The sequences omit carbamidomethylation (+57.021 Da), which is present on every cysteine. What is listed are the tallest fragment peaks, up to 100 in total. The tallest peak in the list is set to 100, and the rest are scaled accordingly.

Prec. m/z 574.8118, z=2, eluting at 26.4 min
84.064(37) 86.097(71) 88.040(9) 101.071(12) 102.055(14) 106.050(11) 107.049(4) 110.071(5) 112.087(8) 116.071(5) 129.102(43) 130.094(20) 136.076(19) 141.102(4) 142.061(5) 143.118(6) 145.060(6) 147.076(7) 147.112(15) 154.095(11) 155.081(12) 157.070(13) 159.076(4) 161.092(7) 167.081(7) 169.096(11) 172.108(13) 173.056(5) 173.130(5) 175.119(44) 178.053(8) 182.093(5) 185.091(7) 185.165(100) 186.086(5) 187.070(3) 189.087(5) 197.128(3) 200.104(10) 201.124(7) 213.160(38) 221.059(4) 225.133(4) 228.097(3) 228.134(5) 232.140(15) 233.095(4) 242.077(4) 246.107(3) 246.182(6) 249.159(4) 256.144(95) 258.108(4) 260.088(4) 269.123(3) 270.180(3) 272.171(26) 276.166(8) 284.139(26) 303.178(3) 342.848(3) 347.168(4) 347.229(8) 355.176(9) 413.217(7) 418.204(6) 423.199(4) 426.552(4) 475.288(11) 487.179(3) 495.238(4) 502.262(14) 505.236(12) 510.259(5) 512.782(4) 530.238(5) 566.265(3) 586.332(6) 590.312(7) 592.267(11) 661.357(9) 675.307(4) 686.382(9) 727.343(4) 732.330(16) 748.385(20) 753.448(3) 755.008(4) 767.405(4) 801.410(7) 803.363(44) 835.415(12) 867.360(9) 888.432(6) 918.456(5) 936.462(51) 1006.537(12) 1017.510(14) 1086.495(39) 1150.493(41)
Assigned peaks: 185.165: a2; 86.097: imm. L/I; 936.462: y9; 129.102: y1-H2O; 213.160: b2; 748.385: y7; 147.112: y1; 1017.510: y10-H2O; 101.071: imm. Q; 835.415: y8; 475.288: y4; 661.357: y6; 88.040: imm. D; 347.229: y3; 590.312: y5; 246.182: y2; 918.456: y9-H2O; 228.097: internal SSA-H2O; 246.107: internal SSA
Proposed sequence: LVTSSADQTVK, probability 0.99
Mods: none
Calculated mass: 1147.6085 Da
Precursor mass error: +0.5 ppm
Explained intensity: 34%
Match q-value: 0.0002
Measured neutral mass: 1147.609 Da

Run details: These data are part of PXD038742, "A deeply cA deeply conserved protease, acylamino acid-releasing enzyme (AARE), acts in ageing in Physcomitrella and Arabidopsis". Protonema extracts; anti-GFP (GFP-Trap) immunoprecipitation of Citrine-tagged AARE; SDS-PAGE band excision or on-bead trypsin digestion, C18 StageTips; nanoLC-MS/MS on Orbitrap Q Exactive Plus; Mascot and MaxQuant label-free quantification. Digestion enzyme: trypsin.